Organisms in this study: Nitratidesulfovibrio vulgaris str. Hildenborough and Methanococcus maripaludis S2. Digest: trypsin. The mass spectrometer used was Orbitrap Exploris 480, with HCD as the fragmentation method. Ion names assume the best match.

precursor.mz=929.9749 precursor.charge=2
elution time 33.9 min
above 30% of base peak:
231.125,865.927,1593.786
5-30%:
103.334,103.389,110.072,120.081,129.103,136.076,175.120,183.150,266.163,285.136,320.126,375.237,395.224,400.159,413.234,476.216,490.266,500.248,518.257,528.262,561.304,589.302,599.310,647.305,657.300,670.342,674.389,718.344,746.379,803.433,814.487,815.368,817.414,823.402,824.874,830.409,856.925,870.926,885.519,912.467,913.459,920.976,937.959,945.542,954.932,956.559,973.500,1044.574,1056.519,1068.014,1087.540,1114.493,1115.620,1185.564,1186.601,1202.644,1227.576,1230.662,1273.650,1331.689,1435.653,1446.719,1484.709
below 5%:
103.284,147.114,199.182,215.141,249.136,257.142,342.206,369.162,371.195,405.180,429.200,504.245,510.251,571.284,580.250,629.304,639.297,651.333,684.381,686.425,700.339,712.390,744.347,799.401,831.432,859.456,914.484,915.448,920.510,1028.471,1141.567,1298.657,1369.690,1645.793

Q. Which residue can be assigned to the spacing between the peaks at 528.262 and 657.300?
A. Taking the difference yields 129.038, in agreement with glutamate (E), residue mass 129.043.

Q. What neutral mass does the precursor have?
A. From (m/z − 1.00728) × 2 we get 1857.935 Da.

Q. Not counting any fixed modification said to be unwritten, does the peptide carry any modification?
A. No modifications to list.

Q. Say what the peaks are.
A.
175.120: y1 +R
375.237: y3 +SI
490.266: y4 +D
561.304: y5 +A
674.389: y6 +L
803.433: y7 +E
1044.574: y9 +LQ
1115.620: y10 +A
1202.644: y11 +S
1331.689: y12 +E
1446.719: y13 +D
1593.786: y14 +F
865.927: y15^2 +H
266.163: b2 +KH
413.234: b3 +F
528.262: b4 +D
657.300: b5 +E
815.368: b7 +SA
1056.519: b9 +LQ
1185.564: b10 +E
1298.657: b11 +L
1369.690: b12 +A
1484.709: b13 +D
856.925: y15-H2O^2
249.136: b2-NH3
395.224: b3-H2O
510.251: b4-H2O
639.297: b5-H2O
920.976: precursor-H2O^2
257.142: internal-HF-CO
285.136: internal-HF
371.195: internal-LQE
429.200: internal-ELAD
110.072: imm(H)
120.081: imm(F)

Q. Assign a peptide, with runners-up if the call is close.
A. KHFDESALQELADSIR
Reliability: 99%

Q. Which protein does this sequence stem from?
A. ParB family protein (DVU_3360, Q725R4, Nitratidesulfovibrio vulgaris), residues 45 to 60.

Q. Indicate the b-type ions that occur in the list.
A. b2, b3, b4, b5, b7, b9, b10, b11, b12 and b13.

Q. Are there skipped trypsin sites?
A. 1, located after K1.

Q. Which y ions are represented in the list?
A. y1, y3, y4, y5, y6, y7, y9, y10, y11, y12, y13, y14 and y15.